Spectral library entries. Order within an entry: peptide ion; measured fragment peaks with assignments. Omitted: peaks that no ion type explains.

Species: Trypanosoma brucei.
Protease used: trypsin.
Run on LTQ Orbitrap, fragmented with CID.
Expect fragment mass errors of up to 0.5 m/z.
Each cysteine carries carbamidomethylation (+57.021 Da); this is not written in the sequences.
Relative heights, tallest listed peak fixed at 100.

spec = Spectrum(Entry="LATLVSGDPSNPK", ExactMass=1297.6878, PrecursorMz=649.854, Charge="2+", peaks={
    801.35: (100, "y8"),
    542.34: (68, "y5"),
    714.36: (66, "y7"),
    1055.44: (59, "b11"),
    900.44: (53, "y9"),
    498.21: (33, "b5"),
    567.36: (22, "b6-H2O"),
    802.48: (21, "y8+i"),
    757.41: (21, "b8"),
    480.28: (20, "b5-H2O"),
    557.71: (19, "y11(2+)"),
    641.18: (19, "precursor-H2O(2+)"),
    286.11: (11, "b3"),
    1013.40: (10, "y10"),
    244.05: (10, "y2"),
    739.40: (8, "b8-H2O")
})
Confidence: high, 99%